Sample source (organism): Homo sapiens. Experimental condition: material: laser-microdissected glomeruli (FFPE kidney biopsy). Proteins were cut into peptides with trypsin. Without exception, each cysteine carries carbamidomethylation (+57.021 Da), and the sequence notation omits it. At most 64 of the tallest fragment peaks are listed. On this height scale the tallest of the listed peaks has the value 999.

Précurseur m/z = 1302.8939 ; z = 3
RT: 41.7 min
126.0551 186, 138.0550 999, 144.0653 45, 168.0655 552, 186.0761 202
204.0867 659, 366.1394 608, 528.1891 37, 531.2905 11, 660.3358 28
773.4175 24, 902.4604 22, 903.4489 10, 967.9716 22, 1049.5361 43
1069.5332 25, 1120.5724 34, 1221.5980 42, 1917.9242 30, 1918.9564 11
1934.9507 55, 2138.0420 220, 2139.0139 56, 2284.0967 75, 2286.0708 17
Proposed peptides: {"TLAGEN(HexNAc5Hex5Fuc1)QTAFEIEELNR": 0.90}
PTMs: an N-glycan of composition HexNAc5Hex5Fuc1 on N6
Molecular formula: C158H256N28O85
Calculated mass: 3905.6570 Da
Precursor error: +0.7 ppm
Bonds covered: 7 of 16
Taxon: Homo sapiens
Precursor neutral mass: 3905.660 Da
Order not shown by the fragments: T1-Q7, E14-R17
Annotated peaks:
126.0551 186 ?, 138.0550 999 HexNAc fragment oxonium, 144.0653 45 HexNAc fragment oxonium, 168.0655 552 HexNAc-2H2O oxonium, 186.0761 202 HexNAc-H2O oxonium
204.0867 659 HexNAc oxonium, 366.1394 608 HexHexNAc oxonium, 528.1891 37 Hex2HexNAc oxonium, 531.2905 11 y(4), 660.3358 28 y(5)
773.4175 24 y(6), 902.4604 22 y(7), 903.4489 10 ?, 967.9716 22 Y0 2+, 1049.5361 43 y(8)
1069.5332 25 Y1 2+, 1120.5724 34 y(9), 1221.5980 42 y(10), 1917.9242 30 ?, 1918.9564 11 ?
1934.9507 55 Y0, 2138.0420 220 Y1, 2139.0139 56 ?, 2284.0967 75 Y1+Fuc, 2286.0708 17 ?